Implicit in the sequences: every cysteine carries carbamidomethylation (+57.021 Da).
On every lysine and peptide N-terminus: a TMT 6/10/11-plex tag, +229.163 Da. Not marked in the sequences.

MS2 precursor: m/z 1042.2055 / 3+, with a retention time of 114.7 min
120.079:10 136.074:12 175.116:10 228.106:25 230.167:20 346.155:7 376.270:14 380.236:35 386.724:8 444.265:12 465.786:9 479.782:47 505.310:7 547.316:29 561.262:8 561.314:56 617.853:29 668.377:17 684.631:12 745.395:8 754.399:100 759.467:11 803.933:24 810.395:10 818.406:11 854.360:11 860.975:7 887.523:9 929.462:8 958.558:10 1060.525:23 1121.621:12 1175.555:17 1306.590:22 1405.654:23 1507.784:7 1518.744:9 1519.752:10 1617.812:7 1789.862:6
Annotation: {"y1": 175.116, "y6": 818.406, "y8": 1060.525, "y9": 1175.555, "y10": 1306.590, "y11": 1405.654, "y12": 1518.744, "y13": 1617.812, "y15": 1789.862, "b3": 759.467, "b3(2+)": 380.236, "b4": 887.523, "b4(2+)": 444.265, "b5": 958.558, "b5(2+)": 479.782, "b6": 1121.621, "b6(2+)": 561.314, "b7(2+)": 617.853, "b8(2+)": 668.377, "b10": 1507.784, "b10(2+)": 754.399, "b11(2+)": 803.933, "b10-H2O(2+)": 745.395, "imm. F": 120.079, "imm. Y": 136.074, "whole tag": 230.167, "y12 iso1": 1519.752}
Call: KGDQAYLTGDVLVMDELGYLYFR (confidence 0.99)
Elemental formula: C138[13C]8H224N30[15N]2O41S
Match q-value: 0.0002
From protein: Long-chain fatty acid transport protein 4 (Slc27a4, Q91VE0)
Protein positions: 480-502
Protein's organism: Mus musculus

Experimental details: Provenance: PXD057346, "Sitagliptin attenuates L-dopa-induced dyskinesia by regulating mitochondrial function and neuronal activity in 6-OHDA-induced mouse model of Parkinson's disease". The origin of the sample is Mus musculus. Sample details: run type: fraction series; material: striatum; mixed conditions: vehicle + L-dopa and sitagliptin + L-dopa; fraction: fraction 09. Proteins were proteolysed with trypsin. The measurements used Orbitrap Exploris 240 as the mass spectrometer and HCD for fragmentation.